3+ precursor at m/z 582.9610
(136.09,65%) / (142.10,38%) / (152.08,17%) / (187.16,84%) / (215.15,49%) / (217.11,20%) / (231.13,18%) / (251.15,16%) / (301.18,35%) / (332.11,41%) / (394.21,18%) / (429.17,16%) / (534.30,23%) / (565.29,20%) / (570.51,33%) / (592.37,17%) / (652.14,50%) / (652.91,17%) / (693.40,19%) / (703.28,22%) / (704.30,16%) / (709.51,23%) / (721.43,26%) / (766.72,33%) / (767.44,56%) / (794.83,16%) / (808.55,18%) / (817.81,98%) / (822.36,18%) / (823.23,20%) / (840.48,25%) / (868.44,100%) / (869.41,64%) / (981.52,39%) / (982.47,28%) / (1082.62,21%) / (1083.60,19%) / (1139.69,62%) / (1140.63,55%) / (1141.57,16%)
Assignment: LTDDYGTIFT[Formyl]YKGPK
Estimated probability: 0.65
Also possible: LTDDYGT[Formyl]IFTYKGPK - 0.20
Positional isomers that this scan does not fully resolve.
Observed mass: 1745.861 Da
Interpreted peaks for the first candidate:
(136.09,65%) imm. Y / (142.10,38%) unknown / (152.08,17%) unknown / (187.16,84%) a2 / (215.15,49%) b2 / (217.11,20%) unknown / (231.13,18%) unknown / (251.15,16%) unknown / (301.18,35%) y3 / (332.11,41%) unknown / (394.21,18%) unknown / (429.17,16%) y4 or y11-H2O³⁺ / (534.30,23%) unknown / (565.29,20%) unknown / (570.51,33%) y10²⁺ / (592.37,17%) y5 / (652.14,50%) y11²⁺ / (652.91,17%) unknown / (693.40,19%) unknown / (703.28,22%) unknown / (704.30,16%) unknown / (709.51,23%) y12²⁺ / (721.43,26%) y6 / (766.72,33%) y13²⁺ / (767.44,56%) unknown / (794.83,16%) unknown / (808.55,18%) y14-H2O²⁺ / (817.81,98%) y14²⁺ / (822.36,18%) unknown / (823.23,20%) unknown / (840.48,25%) unknown / (868.44,100%) y7 / (869.41,64%) y7+i / (981.52,39%) y8 / (982.47,28%) y8+i / (1082.62,21%) y9 / (1083.60,19%) unknown / (1139.69,62%) y10 / (1140.63,55%) y10+i / (1141.57,16%) unknown

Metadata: Sample species: Sus scrofa domesticus. Recorded for this sample: strain: Duroc; material: seminal plasma extracellular vesicles; method: nano-LC C18, Orbitrap Fusion Lumos, positive mode, data-dependent acquisition. Cleavage enzyme: trypsin. The peptide ions were fragmented by HCD. Fragments were measured at unit resolution, so match them within 0.5 m/z.